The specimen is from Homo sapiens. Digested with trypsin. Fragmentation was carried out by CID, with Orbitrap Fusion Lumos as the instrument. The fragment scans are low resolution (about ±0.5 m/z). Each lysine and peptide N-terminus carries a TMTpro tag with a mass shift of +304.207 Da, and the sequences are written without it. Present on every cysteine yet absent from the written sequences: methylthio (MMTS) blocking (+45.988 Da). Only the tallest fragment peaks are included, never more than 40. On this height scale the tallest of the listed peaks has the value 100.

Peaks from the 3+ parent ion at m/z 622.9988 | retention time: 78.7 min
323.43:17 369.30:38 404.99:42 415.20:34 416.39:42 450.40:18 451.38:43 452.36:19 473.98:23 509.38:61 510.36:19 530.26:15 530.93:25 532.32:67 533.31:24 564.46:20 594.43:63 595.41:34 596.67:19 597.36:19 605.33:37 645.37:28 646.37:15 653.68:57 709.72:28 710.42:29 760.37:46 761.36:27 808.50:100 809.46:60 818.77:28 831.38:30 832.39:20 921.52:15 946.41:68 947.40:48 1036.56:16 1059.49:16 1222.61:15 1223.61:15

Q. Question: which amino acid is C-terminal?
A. It is arginine (R).

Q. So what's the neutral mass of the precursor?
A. Neutral mass: 1865.975 Da; formula: (m/z − 1.00728) × 3.

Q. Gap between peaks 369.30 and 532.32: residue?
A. Delta = 163.02; match: tyrosine (Y) (residue mass 163.06).

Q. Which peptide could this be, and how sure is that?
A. FGLWLDADLYHGR (very high)

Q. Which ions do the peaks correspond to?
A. 369.30 (y3) | 532.32 (y4) | 645.37 (y5) | 323.43 (y5^2+) | 760.37 (y6) | 831.38 (y7) | 416.39 (y7^2+) | 946.41 (y8) | 473.98 (y8^2+) | 1059.49 (y9) | 530.26 (y9^2+) | 509.38 (b2) | 808.50 (b4) | 921.52 (b5) | 1036.56 (b6) | 1222.61 (b8) | 818.77 (b11^2+) | 594.43 (a3) | 510.36 (b2 isotope) | 533.31 (y4 isotope) | 646.37 (y5 isotope) | 761.36 (y6 isotope) | 809.46 (b4 isotope) | 832.39 (y7 isotope) | 947.40 (y8 isotope)

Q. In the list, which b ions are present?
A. b2, b4, b5, b6, b8 and b11.